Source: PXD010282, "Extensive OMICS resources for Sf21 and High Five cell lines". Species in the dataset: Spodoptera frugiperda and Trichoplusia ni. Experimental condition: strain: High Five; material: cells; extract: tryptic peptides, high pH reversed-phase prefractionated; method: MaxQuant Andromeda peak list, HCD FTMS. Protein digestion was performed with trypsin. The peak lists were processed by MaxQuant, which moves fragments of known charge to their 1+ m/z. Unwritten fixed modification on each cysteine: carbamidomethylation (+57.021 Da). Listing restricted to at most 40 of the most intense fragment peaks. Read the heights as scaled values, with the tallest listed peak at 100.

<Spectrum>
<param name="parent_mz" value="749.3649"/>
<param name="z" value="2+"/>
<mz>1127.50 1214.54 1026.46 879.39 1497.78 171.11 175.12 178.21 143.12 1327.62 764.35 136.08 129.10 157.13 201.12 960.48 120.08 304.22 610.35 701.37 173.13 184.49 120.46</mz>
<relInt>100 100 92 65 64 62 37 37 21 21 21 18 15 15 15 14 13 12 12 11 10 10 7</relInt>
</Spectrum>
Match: VALSTFDW[Dioxidation]ELER
Match confidence: 0.85
Molecular formula: C67H100N16O23; Error: +0.3 ppm; Explained intensity: 72%; Cleavages seen: 7 of 11; Protein's organism: Trichoplusia ni; Precursor neutral mass: 1496.715 Da; Residues whose order the peaks leave open: V1-A2, W8-E11
Marked peaks:
ion	m/z
imm. F	120.08
a2+	143.12
b2+	171.11
LS-CO internal	173.13
y1+	175.12
LS internal	201.12
y5+	764.35
y6+	879.39
y7+	1026.46
y8+	1127.50
y9+	1214.54
y10+	1327.62